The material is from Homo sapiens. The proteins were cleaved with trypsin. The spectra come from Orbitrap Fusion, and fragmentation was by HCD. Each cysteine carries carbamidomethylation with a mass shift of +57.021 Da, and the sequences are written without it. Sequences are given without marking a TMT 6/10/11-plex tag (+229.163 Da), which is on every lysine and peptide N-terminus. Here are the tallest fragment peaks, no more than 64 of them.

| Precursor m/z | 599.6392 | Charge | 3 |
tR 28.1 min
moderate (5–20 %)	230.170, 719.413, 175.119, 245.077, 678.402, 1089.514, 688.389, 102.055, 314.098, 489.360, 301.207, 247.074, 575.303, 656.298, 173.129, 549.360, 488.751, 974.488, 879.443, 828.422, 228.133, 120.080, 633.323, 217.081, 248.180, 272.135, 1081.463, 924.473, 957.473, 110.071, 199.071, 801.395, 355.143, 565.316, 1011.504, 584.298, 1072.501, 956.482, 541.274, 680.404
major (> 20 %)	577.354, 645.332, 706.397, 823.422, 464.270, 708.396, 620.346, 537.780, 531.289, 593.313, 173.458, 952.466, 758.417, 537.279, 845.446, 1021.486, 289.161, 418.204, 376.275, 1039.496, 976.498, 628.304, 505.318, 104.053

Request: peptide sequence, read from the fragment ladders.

A precursor at m/z 599.6392 with charge 3+ means a neutral mass of 1795.896 Da.

y series, read from the C-terminus, beginning at water plus a proton (19.018):
y1 175.119: +156.101 = R
y2 289.161: +114.042 = N
y3 418.204: +129.043 = E
y4 531.289: +113.085 = L/I
y5 645.332: +114.043 = N
y6 758.417: +113.085 = L/I
y7 845.446: +87.029 = S
y8 974.488: +129.042 = E
y9 1089.514: +115.026 = D
MH+ exceeds the last y ion by 707.39, corresponding to a gap, not read here

Series: b; read from: N-terminus; start: a proton (1.007):
b1 301.207: +300.200 = A with the terminal +229.16
b2 464.270: +163.063 = Y
b3 577.354: +113.084 = L/I
b4 708.396: +131.042 = M
b5 823.422: +115.026 = D
b6 952.466: +129.044 = E
b7 1039.496: +87.030 = S

Match = AYLMDESLNLENR, mass (calc.) = 1795.898 Da. The ladders do not distinguish L from I.

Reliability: 99%
Assignments: 102.055 -> Imm-E | 104.053 -> Imm-M | 175.119 -> y1 | 199.071 -> internal-ES-H2O | 217.081 -> internal-ES | 228.133 -> internal-LN | 230.170 -> cleaved tag | 245.077 -> internal-DE | 247.074 -> internal-MD | 272.135 -> y2-NH3 | 289.161 -> y2 | 301.207 -> b1 | 418.204 -> y3 | 464.270 -> b2 | 531.289 -> y4 | 549.360 -> a3 | 577.354 -> b3 | 628.304 -> y5-NH3 | 645.332 -> y5 | 680.404 -> a4 | 708.396 -> b4 | 758.417 -> y6 | 823.422 -> b5 | 828.422 -> y7-NH3 | 845.446 -> y7 | 924.473 -> a6 | 952.466 -> b6 | 956.482 -> y8-H2O | 974.488 -> y8 | 1011.504 -> a7 | 1021.486 -> b7-H2O | 1039.496 -> b7 | 1089.514 -> y9